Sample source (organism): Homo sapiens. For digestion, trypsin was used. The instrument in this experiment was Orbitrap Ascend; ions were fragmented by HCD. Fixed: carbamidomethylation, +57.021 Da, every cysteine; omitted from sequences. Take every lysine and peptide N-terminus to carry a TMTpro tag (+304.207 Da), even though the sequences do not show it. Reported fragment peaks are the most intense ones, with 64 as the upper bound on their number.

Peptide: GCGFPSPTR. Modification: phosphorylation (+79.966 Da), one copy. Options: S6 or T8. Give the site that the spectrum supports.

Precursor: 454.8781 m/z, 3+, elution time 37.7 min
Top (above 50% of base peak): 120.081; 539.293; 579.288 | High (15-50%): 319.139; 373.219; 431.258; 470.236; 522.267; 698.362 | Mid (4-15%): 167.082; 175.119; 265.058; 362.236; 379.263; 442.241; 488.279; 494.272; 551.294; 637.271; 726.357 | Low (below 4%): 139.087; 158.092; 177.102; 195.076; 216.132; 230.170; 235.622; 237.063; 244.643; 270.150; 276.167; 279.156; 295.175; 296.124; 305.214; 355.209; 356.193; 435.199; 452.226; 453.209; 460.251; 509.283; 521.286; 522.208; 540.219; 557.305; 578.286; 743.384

Result: site S6, GCGFPS(ph)PTR. Modification at S6 explains y2 at 276.167 and y3 at 373.219; modification at T8 does not.

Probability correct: 0.99
What each peak is: imm F 120.081 | y1-NH3 158.092 | y1 175.119 | internal PS(ph)-CO 237.063 | internal PS(ph) 265.058 | y5-H3PO4++ 270.150 | y2 276.167 | cleaved tag 305.214 | y5++ 319.139 | y3-H2O 355.209 | y3-NH3 356.193 | b1 362.236 | y3 373.219 | y4-H3PO4 442.241 | a2 494.272 | y4-H2O 522.208 | b2 522.267 | y5-H3PO4 539.293 | y4 540.219 | a3 551.294 | b3 579.288 | y5 637.271 | a4 698.362 | b4 726.357 | y7-H3PO4 743.384